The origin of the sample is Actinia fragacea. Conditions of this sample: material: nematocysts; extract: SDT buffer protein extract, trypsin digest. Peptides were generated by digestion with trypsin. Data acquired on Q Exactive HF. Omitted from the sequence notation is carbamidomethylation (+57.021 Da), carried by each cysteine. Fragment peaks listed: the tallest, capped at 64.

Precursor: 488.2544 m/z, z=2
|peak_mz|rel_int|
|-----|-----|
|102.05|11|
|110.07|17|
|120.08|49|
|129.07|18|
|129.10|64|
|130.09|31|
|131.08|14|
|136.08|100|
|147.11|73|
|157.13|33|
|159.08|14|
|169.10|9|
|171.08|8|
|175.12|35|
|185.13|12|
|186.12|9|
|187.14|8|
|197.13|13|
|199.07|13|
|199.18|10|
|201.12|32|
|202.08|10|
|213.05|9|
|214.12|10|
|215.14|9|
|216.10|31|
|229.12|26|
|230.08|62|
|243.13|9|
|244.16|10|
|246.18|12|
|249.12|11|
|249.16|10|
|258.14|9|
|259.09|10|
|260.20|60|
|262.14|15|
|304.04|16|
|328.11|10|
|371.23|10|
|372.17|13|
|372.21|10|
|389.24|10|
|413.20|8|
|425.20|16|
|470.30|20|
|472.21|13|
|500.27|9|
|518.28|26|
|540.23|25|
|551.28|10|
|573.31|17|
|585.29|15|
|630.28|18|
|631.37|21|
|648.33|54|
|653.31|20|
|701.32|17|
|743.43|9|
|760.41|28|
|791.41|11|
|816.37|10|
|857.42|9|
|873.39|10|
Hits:
1) TNELEEIK, 99%
Chemical formula: C41H70N10O17
Theoretical neutral mass: 974.4920 Da
Mass error: +2.3 ppm
Matched intensity: 33%
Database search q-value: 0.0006
Explained peaks:
- y1, 147.11
- y1-H2O, 129.10
- y2, 260.20
- y1-NH3, 130.09
- b2, 216.10
- y6, 760.41
- y4, 518.28
- y5, 631.37
- int. ELE, 372.17
- b2-NH3, 199.07
- imm E, 102.05
- y3-NH3, 372.21
- y3-H2O, 371.23
- y3, 389.24
- b3-NH3, 328.11
- y7-NH3, 857.42
- y4-H2O, 500.27